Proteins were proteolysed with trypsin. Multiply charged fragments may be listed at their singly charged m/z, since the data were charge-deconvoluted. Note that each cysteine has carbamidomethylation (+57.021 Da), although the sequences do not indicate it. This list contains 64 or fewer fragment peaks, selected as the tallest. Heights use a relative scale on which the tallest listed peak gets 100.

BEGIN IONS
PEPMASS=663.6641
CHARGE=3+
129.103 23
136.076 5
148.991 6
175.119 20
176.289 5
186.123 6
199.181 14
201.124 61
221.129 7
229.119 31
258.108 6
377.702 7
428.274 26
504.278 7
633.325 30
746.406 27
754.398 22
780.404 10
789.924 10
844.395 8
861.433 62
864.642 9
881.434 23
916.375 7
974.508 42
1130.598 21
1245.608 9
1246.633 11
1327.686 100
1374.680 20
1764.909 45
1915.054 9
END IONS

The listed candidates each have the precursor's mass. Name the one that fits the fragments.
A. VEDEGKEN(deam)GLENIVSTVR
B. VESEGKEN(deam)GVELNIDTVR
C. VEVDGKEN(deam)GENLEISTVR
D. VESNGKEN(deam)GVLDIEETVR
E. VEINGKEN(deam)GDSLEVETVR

Best fit: D
A count of matched b and y ions gives 2 for A, 2 for B, 2 for C, 10 for D and 3 for E.

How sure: 95%
Peak assignments:
861.433	y(7)
201.124	a(2)
974.508	y(8)
229.119	b(2)
633.325	y(5)
746.406	y(6)
1130.598	y(10)
175.119	y(1)
1374.680	y(12)
780.404	y(14)²⁺
504.278	y(4)
186.123	internal-GK